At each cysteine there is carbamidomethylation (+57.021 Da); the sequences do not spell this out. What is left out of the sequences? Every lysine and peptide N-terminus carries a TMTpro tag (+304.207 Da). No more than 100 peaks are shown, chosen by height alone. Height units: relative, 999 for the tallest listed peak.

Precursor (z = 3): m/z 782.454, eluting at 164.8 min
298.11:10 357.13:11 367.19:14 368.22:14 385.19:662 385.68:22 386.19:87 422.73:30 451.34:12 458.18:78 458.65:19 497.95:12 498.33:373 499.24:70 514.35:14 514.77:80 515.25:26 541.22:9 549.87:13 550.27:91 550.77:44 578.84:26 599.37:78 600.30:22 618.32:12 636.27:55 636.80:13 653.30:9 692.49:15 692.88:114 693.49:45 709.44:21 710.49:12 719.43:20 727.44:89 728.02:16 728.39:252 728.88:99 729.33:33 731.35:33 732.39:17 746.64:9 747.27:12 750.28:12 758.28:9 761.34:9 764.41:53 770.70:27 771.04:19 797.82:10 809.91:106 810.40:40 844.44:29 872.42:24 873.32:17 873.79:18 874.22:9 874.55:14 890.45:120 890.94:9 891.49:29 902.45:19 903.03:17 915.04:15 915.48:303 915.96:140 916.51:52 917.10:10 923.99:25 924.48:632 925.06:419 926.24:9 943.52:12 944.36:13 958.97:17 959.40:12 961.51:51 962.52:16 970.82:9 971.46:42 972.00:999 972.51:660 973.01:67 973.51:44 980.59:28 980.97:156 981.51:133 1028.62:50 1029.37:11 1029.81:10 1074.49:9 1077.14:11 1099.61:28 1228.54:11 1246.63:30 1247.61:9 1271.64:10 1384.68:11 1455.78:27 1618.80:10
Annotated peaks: 385.19 = y3 +PLR, 498.33 = y4 +L, 599.37 = y5 +T, 727.44 = y6 +Q, 890.45 = y7 +Y, 961.51 = y8 +A, 1246.63 = y11 +GDL, 731.35 = b5, 844.44 = b6 +L, 1028.62 = b8 +AL, 1099.61 = b9 +A, 550.27 = b9²⁺, 578.84 = b10²⁺ +G, 636.27 = b11²⁺ +D, 692.88 = b12²⁺ +L, 1455.78 = b13 +A, 728.39 = b13²⁺, 809.91 = b14²⁺ +Y, 924.48 = b16²⁺ +QT, 980.97 = b17²⁺ +L, 709.44 = y6-H2O, 872.42 = y7-H2O, 719.43 = b13-H2O²⁺, 972.00 = b17-H2O²⁺, 915.48 = b7 or b16-H2O²⁺, 499.24 = y4 isotope, 710.49 = y6-H2O isotope, 732.39 = b5 isotope, 873.32 = y7-H2O isotope, 962.52 = y8 isotope, 1247.61 = y11 isotope
Interpretation: GQGAILALAGDLAYQTLPLR
Reliability: confident
Elemental formula: C100[13C]7H178N26[15N]2O30; Calculated monoisotopic mass: 2344.3439 Da; Matched intensity: 61%; Bond coverage: 12 of 19; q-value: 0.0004; From protein: Lck-interacting transmembrane adapter 1 (LIME1, Q9H400); Protein's organism: Homo sapiens; Residues the ladder does not order: G1-I5, A7-L8, P18-R20

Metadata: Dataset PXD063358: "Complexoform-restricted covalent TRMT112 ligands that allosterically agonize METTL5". The sample was prepared from Homo sapiens. The sample: strain: Ramos; material: cells; extract: streptavidin enrichment of probe-labelled proteins (protein-directed ABPP); method: TMT multiplex, MS3, Orbitrap; multiplexed conditions: DMSO or competitors FWG-1A, FWG-1B, FWG-2A, FWG-2B (50 µM, 3 h) followed by alkyne probes FWG-3A, FWG-3B, FWG-4A, FWG-4B (10 µM, 1 h); fraction: 10. Protease: trypsin. MS2 fragmentation method: CID. Expect fragment mass errors of up to 0.5 m/z.